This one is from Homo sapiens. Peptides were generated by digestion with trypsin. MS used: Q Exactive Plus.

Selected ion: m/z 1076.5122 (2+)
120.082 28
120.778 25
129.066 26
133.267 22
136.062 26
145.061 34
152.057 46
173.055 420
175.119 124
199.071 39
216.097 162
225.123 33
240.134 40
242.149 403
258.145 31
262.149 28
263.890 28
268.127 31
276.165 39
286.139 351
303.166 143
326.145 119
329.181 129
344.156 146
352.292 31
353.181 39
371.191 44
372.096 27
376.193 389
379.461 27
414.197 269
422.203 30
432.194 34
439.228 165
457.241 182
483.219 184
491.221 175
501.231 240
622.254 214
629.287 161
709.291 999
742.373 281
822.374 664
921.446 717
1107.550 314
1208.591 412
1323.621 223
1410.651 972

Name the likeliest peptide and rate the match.
(+43.01)-ELQSQISDTSVVLSMDNSR
Est. probability: 0.90

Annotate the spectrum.
y1 at 175.119 | y2 at 262.149 | y3 at 376.193 | y4 at 491.221 | y5 at 622.254 | y6 at 709.291 | y7 at 822.374 | y8 at 921.446 | y10 at 1107.550 | y11 at 1208.591 | y12 at 1323.621 | y13 at 1410.651 | b1 at 173.055 | b2 at 286.139 | b3 at 414.197 | b4 at 501.231 | b5 at 629.287 | b6 at 742.373 | b2-H2O at 268.127 | b4-H2O at 483.219 | a1 at 145.061 | a2 at 258.145 | internal QS at 216.097 | internal LQ at 242.149 | internal QSQ-H2O at 326.145 | internal LQS at 329.181 | internal QSQ at 344.156 | internal LQSQ at 457.241